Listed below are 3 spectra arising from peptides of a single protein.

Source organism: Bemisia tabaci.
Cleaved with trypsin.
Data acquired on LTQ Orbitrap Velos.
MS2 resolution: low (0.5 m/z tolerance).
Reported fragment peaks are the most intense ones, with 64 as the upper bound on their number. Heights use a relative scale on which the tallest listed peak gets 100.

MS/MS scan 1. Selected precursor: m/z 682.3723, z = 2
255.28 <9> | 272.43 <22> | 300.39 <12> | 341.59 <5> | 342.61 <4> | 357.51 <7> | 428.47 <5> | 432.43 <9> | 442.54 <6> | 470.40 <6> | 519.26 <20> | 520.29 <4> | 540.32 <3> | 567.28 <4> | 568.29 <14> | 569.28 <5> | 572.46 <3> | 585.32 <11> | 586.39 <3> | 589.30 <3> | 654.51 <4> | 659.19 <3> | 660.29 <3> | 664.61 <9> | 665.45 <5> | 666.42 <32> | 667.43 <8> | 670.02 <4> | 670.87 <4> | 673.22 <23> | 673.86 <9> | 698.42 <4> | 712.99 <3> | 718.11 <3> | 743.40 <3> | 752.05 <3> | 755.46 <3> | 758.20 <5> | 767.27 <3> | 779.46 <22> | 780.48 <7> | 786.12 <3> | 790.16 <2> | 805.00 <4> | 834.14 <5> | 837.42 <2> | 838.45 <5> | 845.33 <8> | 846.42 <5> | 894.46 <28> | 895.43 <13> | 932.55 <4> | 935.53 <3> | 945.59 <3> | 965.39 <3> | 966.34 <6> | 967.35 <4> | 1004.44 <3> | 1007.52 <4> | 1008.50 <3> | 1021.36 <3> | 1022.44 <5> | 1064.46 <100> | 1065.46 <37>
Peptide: WIGLDLFSGTVR [confident, 99%]
Peaks accounted for: y4 (432.43) | y5 (519.26) | y6 (666.42) | y7 (779.46) | y8 (894.46) | y9 (1007.52) | y10 (1064.46) | b2 (300.39) | b4 (470.40) | b5 (585.32) | b6 (698.42) | b7 (845.33) | b8 (932.55) | b5-18 (567.28) | b5-17 (568.29) | a2 (272.43) | parent-18^2 (673.22) | y5 iso1 (520.29) | b5-17 iso1 (569.28) | b5 iso1 (586.39) | y6 iso1 (667.43) | y7 iso1 (780.48) | b7 iso1 (846.42) | y8 iso1 (895.43) | y9 iso1 (1008.50) | y10 iso1 (1065.46)

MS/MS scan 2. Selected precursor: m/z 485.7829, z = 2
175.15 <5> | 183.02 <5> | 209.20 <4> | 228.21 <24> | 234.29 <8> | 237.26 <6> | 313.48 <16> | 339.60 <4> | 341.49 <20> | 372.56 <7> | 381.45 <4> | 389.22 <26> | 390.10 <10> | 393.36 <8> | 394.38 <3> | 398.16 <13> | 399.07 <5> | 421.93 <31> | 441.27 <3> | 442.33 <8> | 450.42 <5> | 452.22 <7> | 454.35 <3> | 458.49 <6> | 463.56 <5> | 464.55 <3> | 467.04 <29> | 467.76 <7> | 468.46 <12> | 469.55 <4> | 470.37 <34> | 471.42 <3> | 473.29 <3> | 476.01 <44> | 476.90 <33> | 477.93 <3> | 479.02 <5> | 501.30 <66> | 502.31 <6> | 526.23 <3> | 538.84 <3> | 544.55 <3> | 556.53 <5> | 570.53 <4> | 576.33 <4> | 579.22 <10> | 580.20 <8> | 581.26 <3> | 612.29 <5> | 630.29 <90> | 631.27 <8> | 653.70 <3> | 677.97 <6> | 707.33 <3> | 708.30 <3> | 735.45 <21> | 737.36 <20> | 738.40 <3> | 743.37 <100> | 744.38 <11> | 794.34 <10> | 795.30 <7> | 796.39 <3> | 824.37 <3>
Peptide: AGVLEPAVSK [confident, 99%]
Peaks accounted for: y2 (234.29) | y5 (501.30) | y6 (630.29) | y7 (743.37) | y8^2 (421.93) | b3 (228.21) | b4 (341.49) | b5 (470.37) | b8 (737.36) | y6-18 (612.29) | b5-18 (452.22) | b5 iso1 (471.42) | y5 iso1 (502.31) | y6 iso1 (631.27) | b8 iso1 (738.40) | y7 iso1 (744.38)

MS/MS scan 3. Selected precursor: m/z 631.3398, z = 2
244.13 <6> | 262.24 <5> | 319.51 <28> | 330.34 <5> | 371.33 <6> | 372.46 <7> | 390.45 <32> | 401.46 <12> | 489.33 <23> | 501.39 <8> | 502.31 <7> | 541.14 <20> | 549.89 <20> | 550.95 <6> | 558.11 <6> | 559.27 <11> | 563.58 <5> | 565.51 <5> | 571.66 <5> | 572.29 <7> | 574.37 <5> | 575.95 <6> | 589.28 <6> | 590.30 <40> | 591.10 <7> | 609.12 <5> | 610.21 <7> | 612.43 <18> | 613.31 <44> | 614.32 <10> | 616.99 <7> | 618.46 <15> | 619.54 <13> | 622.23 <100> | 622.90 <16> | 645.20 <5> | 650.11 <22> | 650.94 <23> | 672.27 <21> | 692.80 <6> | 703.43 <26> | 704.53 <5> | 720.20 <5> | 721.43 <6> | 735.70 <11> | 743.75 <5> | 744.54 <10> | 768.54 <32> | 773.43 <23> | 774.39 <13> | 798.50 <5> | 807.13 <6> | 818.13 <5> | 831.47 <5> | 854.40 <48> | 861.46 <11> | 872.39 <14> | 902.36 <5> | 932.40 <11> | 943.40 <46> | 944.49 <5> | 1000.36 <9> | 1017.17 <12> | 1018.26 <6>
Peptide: [Acetyl]-STVASALTVAGSR [confident, 99%]
Peaks accounted for: y2 (262.24) | y4 (390.45) | y5 (489.33) | y6 (590.30) | y7 (703.43) | y9 (861.46) | y10 (932.40) | b3 (330.34) | b6 (559.27) | b7 (672.27) | b8 (773.43) | b9 (872.39) | b10 (943.40) | b11 (1000.36) | y2-18 (244.13) | y6-18 (572.29) | b6-18 (541.14) | b9-18 (854.40) | parent-18^2 (622.23) | y6 iso1 (591.10) | y7 iso1 (704.53) | b10 iso1 (944.49)

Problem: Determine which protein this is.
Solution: T-complex protein 1 subunit alpha (BEMITA_LOCUS1276, A0A9P0A0V6).

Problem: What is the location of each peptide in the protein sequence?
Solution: STVASALTVAGSR (2-14), WIGLDLFSGTVR (488-499), AGVLEPAVSK (504-513).

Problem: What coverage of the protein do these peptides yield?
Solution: Coverage 6% (35/557 residues).